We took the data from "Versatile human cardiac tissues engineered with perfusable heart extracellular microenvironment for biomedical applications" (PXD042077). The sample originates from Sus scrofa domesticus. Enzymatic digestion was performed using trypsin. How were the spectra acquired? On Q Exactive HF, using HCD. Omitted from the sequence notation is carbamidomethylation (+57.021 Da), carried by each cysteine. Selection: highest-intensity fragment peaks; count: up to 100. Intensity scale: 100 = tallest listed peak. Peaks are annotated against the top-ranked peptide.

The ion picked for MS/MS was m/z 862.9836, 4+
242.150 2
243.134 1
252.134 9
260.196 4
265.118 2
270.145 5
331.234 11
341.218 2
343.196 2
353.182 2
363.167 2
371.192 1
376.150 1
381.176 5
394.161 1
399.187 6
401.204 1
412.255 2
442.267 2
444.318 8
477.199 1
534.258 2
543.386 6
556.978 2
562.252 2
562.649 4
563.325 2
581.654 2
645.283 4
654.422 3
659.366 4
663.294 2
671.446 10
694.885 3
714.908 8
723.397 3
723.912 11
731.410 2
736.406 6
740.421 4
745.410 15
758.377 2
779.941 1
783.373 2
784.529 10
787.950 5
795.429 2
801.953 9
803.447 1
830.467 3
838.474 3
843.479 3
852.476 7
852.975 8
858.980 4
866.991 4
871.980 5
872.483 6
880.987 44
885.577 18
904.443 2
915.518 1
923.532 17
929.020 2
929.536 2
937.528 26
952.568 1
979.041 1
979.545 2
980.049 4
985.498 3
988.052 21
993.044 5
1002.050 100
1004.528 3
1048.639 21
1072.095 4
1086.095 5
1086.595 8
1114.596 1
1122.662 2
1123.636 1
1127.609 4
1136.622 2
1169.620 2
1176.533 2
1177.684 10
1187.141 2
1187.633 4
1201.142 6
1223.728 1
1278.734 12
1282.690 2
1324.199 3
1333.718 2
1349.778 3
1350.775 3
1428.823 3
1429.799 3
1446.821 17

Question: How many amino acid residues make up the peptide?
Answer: Its length is 32 residues.

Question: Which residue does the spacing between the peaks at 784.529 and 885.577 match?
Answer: The gap equals 101.048 and corresponds to threonine (T), which has a residue mass of 101.048.

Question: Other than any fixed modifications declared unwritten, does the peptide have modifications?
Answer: Nope.

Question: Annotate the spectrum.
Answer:
ion	m/z
y2	260.196
y3	331.234
y4	444.318
y5	543.386
y6	671.446
y7	784.529
y8	885.577
y9	1048.639
y10	1177.684
y11	1278.734
y12	1349.778
y13	1446.821
y13^2	723.912
b12^2	659.366
b13^2	694.885
b14^2	745.410
b15^2	801.953
b16^2	852.476
b17^2	880.987
b18^2	937.528
b19^2	1002.050
b21^2	1086.095
b22^2	1136.622
b23^2	1201.142
y6-17	654.422
y13-18	1428.823
y13-17	1429.799
y13-18^2	714.908
b5-18	563.325
b14-18^2	736.406
b16-18^2	843.479
b17-18^2	871.980
b18-17^2	929.020
b19-18^2	993.044
b22-18^2	1127.609
b25-18^2	1324.199
int. IQ	242.150
int. LE	243.134
int. PAT-18	252.134
int. YT	265.118
int. PAT	270.145
int. IQV	341.218
int. TIQ	343.196
int. TEY-18	376.150
int. TEY	394.161
int. EPAT	399.187
int. VTEA	401.204
int. QVIA	412.255
int. TIQV	442.267
int. PATEY	562.252
int. PATEYT	663.294
b16^2+i	852.975
b17-18^2+i	872.483
b21^2+i	1086.595
y12+i	1350.775

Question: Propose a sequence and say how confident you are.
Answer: EVVPRPRPGVTEATITGLEPATEYTIQVIALK 99%

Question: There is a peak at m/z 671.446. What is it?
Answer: The identity of the m/z 671.446 peak is y6: the last 6 residues (QVIALK), charge 1+.

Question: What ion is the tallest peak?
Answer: m/z 1002.050 is b19^2: the first 19 residues (EVVPRPRPGVTEATITGLE), charge 2+.

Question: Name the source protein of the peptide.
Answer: Fibronectin (FN1, A0A8D1VDG8), residues 2038 to 2069; the same sequence is also encoded elsewhere (other genes: 10).